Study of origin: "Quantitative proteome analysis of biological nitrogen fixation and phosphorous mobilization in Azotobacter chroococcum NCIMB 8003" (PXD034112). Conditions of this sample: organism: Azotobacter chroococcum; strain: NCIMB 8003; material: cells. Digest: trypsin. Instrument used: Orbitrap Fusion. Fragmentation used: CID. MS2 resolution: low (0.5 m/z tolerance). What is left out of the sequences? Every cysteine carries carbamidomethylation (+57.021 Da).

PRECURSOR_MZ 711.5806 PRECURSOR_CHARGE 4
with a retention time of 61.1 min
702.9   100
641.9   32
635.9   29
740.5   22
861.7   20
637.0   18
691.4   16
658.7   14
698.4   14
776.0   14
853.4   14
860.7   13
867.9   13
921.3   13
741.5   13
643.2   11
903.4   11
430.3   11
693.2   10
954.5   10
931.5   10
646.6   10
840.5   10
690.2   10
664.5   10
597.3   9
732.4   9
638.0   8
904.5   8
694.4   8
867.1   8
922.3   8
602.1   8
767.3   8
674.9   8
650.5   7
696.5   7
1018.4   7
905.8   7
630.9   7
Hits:
1) EDFEERDDKEWLCHTLYFPGEK (secure, 99%)
PTMs: only the fixed ones
Formula: C127H179N31O42S
Calculated mass: 2842.2545 Da
Error: +13.6 ppm
Bond coverage: 7 of 21
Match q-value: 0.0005
Precursor neutral mass: 2842.293 Da
Fragment annotation: 430.3 -> y4; 641.9 -> y15 3+; 740.5 -> y6 or b11 2+; 776.0 -> y12 2+; 840.5 -> y13 2+; 853.4 -> y7; 867.1 -> y20 3+; 867.9 -> b13-H2O 2+; 903.4 -> b7-H2O; 921.3 -> b7; 922.3 -> b7 M+1; 954.5 -> y8; 1018.4 -> b8-H2O